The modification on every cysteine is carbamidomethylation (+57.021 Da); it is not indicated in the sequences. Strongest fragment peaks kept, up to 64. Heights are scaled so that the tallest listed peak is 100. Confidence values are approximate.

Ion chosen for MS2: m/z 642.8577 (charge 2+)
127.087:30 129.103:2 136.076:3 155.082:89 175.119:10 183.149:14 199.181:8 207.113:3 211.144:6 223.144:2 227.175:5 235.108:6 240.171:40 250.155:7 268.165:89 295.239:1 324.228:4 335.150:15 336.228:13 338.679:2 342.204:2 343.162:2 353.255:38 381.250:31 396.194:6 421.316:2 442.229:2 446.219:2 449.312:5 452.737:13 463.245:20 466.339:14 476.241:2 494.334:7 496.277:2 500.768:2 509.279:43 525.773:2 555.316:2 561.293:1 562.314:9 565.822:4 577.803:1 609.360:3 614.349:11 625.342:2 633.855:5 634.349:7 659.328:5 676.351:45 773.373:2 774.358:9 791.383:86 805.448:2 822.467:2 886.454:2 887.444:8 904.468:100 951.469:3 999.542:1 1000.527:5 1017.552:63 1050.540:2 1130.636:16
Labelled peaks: y1 +R at 175.119, y2 +C at 335.150, y3 +K at 463.245, y4 +V at 562.314, y5 +N at 676.351, y5 2+ at 338.679, y6 +D at 791.383, y6 2+ at 396.194, y7 +L at 904.468, y7 2+ at 452.737, y8 +L at 1017.552, y8 2+ at 509.279, y9 +I at 1130.636, y9 2+ at 565.822, y10 2+ +P at 614.349, b2 +GP at 155.082, b3 +I at 268.165, b4 +L at 381.250, b5 +L at 494.334, b6 +D at 609.360, b8 +NV at 822.467, y3-NH3 at 446.219, y5-NH3 at 659.328, y6-H2O at 773.373, y6-NH3 at 774.358, y7-H2O at 886.454, y7-NH3 at 887.444, y8-H2O at 999.542, y8-NH3 at 1000.527, y8-NH3 2+ at 500.768, b3-H2O at 250.155, b8-NH3 at 805.448, a2 at 127.087, a3 at 240.171, a4 at 353.255, a5 at 466.339, parent-H2O 2+ at 633.855, parent-NH3 2+ at 634.349, int(PI-CO) at 183.149, int(IL-CO) at 199.181, int(PI) at 211.144, int(IL) at 227.175, int(PIL) at 324.228, int(LLD) at 342.204, int(LDN) at 343.162, int(LDNV) at 442.229
Sequence: GPILLDNVKCR, firm
Modified residues: only the fixed ones
Precursor error: -0.9 ppm
Share of listed intensity explained: 94%
Precursor neutral mass: 1283.701 Da
Residues whose order the peaks leave open: none

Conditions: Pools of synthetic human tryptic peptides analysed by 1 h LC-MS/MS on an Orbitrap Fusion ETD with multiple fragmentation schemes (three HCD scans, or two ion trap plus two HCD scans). These are HCD spectra. Origin: chemical peptide synthesis.